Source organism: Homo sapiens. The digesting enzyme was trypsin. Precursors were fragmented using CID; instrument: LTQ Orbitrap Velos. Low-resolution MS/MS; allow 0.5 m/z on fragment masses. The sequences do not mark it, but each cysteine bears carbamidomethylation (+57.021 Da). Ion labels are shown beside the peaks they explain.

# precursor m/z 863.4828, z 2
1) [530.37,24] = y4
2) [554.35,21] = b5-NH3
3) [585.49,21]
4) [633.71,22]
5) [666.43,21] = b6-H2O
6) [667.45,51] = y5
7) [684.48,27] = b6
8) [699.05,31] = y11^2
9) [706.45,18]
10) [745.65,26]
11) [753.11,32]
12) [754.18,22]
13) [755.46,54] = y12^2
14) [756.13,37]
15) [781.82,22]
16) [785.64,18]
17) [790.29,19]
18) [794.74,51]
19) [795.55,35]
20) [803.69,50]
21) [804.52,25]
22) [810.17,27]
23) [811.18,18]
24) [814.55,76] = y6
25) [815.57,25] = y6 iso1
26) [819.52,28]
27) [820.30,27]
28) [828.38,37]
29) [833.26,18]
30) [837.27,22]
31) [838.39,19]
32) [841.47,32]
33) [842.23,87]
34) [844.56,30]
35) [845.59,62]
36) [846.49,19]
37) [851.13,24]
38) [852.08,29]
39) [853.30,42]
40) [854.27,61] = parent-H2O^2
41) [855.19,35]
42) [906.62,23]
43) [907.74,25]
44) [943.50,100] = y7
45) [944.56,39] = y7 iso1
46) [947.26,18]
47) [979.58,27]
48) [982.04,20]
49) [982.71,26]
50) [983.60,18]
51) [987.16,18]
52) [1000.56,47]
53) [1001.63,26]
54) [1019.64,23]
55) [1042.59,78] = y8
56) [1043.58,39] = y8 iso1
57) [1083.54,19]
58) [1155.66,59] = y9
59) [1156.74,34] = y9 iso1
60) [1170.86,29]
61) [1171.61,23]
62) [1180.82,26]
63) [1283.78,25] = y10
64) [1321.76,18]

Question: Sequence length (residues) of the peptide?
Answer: Residue count: 14.

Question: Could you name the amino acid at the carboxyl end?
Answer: Residue: arginine (R).

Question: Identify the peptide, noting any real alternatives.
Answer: TDLLQLVEFHQLNR
Confidence: 0.90

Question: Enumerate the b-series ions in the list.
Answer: b6.

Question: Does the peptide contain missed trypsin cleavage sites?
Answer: It has none.

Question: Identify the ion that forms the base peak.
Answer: Assignment for m/z 943.50: y7, i.e. the last 7 residues (EFHQLNR), charge 1+.

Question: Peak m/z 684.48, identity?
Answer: m/z 684.48: b6, the first 6 residues (TDLLQL), charge 1+.